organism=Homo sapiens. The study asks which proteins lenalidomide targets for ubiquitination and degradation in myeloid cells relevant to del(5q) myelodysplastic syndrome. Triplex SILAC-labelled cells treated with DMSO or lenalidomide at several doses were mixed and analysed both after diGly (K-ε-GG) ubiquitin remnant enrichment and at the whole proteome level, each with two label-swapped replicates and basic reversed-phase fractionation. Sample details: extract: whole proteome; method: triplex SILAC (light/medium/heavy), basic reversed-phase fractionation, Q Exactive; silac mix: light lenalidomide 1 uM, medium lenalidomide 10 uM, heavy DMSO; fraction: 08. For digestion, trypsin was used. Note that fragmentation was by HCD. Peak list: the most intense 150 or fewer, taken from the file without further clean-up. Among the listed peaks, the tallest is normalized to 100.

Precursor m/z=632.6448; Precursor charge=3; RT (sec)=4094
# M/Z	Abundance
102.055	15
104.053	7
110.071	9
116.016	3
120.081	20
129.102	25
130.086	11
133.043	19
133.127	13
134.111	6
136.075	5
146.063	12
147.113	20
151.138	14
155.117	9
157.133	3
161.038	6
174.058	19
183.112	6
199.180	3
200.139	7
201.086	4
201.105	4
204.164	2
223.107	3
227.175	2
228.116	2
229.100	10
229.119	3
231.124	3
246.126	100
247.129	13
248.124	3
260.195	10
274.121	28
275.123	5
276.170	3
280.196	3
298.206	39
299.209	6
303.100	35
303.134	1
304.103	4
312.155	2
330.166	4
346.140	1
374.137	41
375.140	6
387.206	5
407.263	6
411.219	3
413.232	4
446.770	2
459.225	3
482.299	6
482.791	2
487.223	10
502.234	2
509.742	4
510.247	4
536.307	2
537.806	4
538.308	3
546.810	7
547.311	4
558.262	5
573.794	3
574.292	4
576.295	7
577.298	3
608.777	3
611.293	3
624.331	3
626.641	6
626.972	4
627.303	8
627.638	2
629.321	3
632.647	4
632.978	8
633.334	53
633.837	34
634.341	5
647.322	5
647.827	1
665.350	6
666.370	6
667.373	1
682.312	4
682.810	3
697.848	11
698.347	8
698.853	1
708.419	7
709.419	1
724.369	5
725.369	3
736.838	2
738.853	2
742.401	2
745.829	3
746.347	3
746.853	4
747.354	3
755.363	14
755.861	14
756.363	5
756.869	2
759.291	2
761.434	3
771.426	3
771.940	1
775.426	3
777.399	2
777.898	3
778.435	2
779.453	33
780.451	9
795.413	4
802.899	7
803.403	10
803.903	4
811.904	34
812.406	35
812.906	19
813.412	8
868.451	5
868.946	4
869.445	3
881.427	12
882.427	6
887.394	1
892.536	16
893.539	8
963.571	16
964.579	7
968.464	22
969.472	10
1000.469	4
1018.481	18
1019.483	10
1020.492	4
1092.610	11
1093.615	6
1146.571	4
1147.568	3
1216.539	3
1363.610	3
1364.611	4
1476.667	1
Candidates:
* C(+57.02)LLDTFKHTDEEFLK [very strong, 99%]
Formula: C85H130N20O27S
Precursor error: -0.5 ppm
Backbone bonds with an ion: 13 of 14
Protein match: Integrin-linked kinase-associated serine/threonine phosphatase 2C (ILKAP, Q9H0C8)
Protein's organism: Homo sapiens
Neutral mass: 1894.913 Da
Residues the ladder does not order: T9-D10
Labelled peaks:
* 246.126 = a2
* 812.406 = y13++ M+1
* 811.904 = y13++
* 274.121 = b2
* 129.102 = y1-H2O
* 147.113 = y1
* 120.081 = imm(F)
* 133.043 = a1
* 812.906 = y13++ M+2
* 1018.481 = y8
* 102.055 = imm(E)
* 755.363 = y12++
* 755.861 = y12++ M+1
* 247.129 = a2 M+1
* 881.427 = y7
* 130.086 = y1-NH3
* 697.848 = y11++
* 803.403 = y13-NH3++
* 1019.483 = y8 M+1
* 260.195 = y2
* 110.071 = imm(H)
* 698.347 = y11++ M+1
* 632.978 = p+++ M+1
* 627.303 = p-H2O+++ M+2
* 813.412 = y13++ M+3
* 802.899 = y13-H2O++
* 882.427 = y7 M+1
* 407.263 = y3
* 665.350 = y5
* 626.641 = p-H2O+++
* 387.206 = b3
* 756.363 = y12++ M+2
* 868.451 = y14++
* 647.322 = y10++
* 275.123 = b2 M+1
* 868.946 = y14++ M+1
* 626.972 = p-H2O+++ M+1
* 509.742 = y8++
* 1020.492 = y8 M+2
* 1000.469 = y8-H2O
* 632.647 = p+++
* 510.247 = y8++ M+1
* 330.166 = int(LDT)
* 803.903 = y13-NH3++ M+1
* 746.853 = y12-NH3++
* 1146.571 = y9
* 869.445 = y14++ M+2
* 747.354 = y12-NH3++ M+1
* 229.119 = int(LD)
* 276.170 = int(FK)
* 199.180 = int(LL-CO)
* 746.347 = y12-H2O++
* 1147.568 = y9 M+1
* 573.794 = y9++
* 536.307 = y4
* 627.638 = p-H2O+++ M+3
* 312.155 = int(LDT-H2O)
* 227.175 = int(LL)
* 502.234 = b4
* 756.869 = y12++ M+3
* 647.827 = y10++ M+1
* 698.853 = y11++ M+2